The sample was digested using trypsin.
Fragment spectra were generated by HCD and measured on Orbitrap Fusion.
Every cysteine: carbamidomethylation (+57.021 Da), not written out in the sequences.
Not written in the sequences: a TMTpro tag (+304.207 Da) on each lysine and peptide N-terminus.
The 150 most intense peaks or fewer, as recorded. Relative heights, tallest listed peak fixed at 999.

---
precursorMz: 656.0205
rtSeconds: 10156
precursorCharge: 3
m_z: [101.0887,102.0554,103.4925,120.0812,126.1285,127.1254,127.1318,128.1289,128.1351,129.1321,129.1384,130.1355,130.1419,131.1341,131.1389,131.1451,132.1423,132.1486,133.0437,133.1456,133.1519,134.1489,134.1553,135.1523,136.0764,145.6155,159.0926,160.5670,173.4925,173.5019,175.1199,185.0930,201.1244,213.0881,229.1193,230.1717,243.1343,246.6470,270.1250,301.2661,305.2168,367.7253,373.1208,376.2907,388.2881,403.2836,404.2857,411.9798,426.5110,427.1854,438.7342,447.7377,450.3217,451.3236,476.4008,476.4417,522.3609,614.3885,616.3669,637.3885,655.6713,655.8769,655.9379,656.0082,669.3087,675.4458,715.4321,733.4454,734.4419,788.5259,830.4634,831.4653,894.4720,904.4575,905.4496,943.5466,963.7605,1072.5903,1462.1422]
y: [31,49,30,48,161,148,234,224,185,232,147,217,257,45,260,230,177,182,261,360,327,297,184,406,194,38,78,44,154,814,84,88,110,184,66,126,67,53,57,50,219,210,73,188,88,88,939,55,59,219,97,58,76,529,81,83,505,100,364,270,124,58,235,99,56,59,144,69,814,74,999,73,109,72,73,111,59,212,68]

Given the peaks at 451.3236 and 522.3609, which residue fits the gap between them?
Observed 71.0373, residue mass 71.0371, matched to alanine (A).

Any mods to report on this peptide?
No modifications to list.

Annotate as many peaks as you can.
102.0554 imm E, 126.1285 reporter, 127.1254 reporter, 127.1318 reporter, 128.1289 reporter, 128.1351 reporter, 129.1321 reporter, 129.1384 reporter, 130.1355 reporter, 130.1419 reporter, 131.1341 reporter, 131.1389 reporter, 131.1451 reporter, 132.1423 reporter, 132.1486 reporter, 133.0437 imm C(cam), 133.1456 reporter, 133.1519 reporter, 134.1489 reporter, 134.1553 reporter, 135.1523 reporter, 185.0930 internal PD-CO, 201.1244 internal DL-CO, 213.0881 internal PD, 229.1193 internal DL, 243.1343 internal LE, 305.2168 whole tag, 367.7253 y_4(2+), 373.1208 internal CPD, 376.2907 a_1, 404.2857 b_1, 427.1854 internal PDVD, 438.7342 y_5-H2O(2+), 447.7377 y_5(2+), 451.3236 y_1, 522.3609 y_2, 616.3669 b_3, 637.3885 y_3, 669.3087 internal PDVDLE, 715.4321 b_4, 734.4419 y_4, 830.4634 b_5, 831.4653 b_5+i, 894.4720 y_5, 943.5466 b_6, 1072.5903 b_7

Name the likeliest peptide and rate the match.
VPDVDLECPDAK
Certainty: near certain, 99%
Alternatives: none

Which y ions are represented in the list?
y1, y2, y3, y4 and y5.

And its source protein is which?
AHNAK nucleoprotein (Ahnak, E9Q616), residues 1938 to 1949.

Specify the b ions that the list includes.
b1, b3, b4, b5, b6 and b7.

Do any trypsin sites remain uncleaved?
It has none.